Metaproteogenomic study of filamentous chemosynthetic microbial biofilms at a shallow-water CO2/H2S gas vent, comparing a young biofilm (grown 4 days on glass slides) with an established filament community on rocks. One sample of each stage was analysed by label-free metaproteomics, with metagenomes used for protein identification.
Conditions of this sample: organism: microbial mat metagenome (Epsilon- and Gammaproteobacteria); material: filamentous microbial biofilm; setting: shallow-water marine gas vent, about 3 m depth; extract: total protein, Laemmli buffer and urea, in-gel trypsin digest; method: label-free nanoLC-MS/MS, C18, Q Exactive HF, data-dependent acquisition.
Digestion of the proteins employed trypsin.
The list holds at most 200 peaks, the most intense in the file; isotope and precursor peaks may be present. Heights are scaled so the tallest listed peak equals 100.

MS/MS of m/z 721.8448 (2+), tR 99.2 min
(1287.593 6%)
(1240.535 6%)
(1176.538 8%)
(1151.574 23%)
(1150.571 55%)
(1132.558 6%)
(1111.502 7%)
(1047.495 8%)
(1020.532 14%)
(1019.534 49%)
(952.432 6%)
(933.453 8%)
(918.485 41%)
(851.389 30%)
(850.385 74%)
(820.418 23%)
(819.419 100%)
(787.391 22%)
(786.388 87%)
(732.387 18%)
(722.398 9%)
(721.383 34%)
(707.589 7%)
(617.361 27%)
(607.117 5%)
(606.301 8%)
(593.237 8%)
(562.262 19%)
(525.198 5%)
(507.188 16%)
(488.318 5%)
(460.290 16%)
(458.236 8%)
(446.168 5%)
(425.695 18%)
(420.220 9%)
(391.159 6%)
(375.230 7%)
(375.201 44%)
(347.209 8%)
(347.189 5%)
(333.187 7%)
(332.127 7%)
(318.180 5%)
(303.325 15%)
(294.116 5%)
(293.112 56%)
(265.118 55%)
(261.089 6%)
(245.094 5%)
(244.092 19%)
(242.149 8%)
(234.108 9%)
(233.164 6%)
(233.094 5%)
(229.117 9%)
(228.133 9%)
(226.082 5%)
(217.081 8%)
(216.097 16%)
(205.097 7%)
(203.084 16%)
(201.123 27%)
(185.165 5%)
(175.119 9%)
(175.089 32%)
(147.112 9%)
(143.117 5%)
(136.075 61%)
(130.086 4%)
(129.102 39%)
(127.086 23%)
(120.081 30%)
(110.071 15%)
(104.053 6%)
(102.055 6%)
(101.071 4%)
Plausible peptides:
  YEMTVSDEIISR - very strong
Modified residues: none
Elemental formula: C61H99N15O23S
Calculated mass: 1441.6759 Da
Precursor mass error: -0.6 ppm
Backbone bonds with an ion: 9 of 11
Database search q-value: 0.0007
Interpreted peaks:
mz,ion
819.419,y_7
136.075,immonium Y
293.112,b_2
265.118,a_2
1150.571,y_10
1019.534,y_9
918.485,y_8
617.361,y_5
201.123,TV internal
820.418,y_7 M+1
1151.574,y_10 M+1
732.387,y_6
507.188,b_4-H2O
1020.532,y_9 M+1
175.119,y_1
375.230,y_3
1132.558,y_10-H2O
104.053,immonium M
261.089,EM internal
102.055,immonium E
488.318,y_4
525.198,b_4
233.094,MT internal
294.116,b_2 M+1
Further peaks fit a co-eluting peptide: AMENFPM(+15.99)WSGTR, 2+, precursor 721.81. Ions: b_2 203.084, b_3 332.127, y_3 333.187, y_4 420.220, b_4 446.168, b_5 593.237, y_5 606.301, y_7 850.385, y_9 1111.502, y_10 1240.535